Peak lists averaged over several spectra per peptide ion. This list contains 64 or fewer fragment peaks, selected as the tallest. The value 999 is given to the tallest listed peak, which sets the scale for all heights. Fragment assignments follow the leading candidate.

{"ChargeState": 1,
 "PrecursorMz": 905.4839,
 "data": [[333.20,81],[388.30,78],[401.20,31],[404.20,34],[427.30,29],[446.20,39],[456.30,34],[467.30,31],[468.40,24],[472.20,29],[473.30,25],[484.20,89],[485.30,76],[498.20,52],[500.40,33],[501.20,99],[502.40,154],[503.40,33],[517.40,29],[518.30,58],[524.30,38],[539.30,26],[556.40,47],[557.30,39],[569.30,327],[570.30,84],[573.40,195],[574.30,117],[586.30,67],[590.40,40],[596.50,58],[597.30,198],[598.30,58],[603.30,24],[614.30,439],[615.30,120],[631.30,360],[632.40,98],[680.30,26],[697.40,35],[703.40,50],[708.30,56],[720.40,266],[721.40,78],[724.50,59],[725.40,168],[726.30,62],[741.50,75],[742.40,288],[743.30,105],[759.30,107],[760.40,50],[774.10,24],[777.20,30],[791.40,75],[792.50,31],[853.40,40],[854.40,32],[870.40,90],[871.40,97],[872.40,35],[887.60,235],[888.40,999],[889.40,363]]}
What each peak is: 502.40 [y4] | 573.40 [y5 +A] | 720.40 [y6 +F] | 333.20 [b3 +NAF] | 631.30 [b6 +ANL] | 759.30 [b7 +Q] | 614.30 [b6-NH3] | 887.60 [prec-H2O] | 888.40 [prec-NH3] | 503.40 [y4 isotope] | 615.30 [b6-NH3 isotope] | 632.40 [b6 isotope] | 721.40 [y6 isotope] | 760.40 [b7 isotope]
Likeliest peptide: NAFANLQK
Reliability: 99%
Other contenders: none
Modifications: none
Elemental formula: C40H64N12O12
Calculated mass: 904.4767 Da
Backbone bonds with an ion: 5 of 7
Order not fixed by the main ion series: N1-A2, N5-L6

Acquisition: This one is from Escherichia coli. Which fragmentation method? CID. Fragment masses are of low resolution, good to about 0.5 m/z.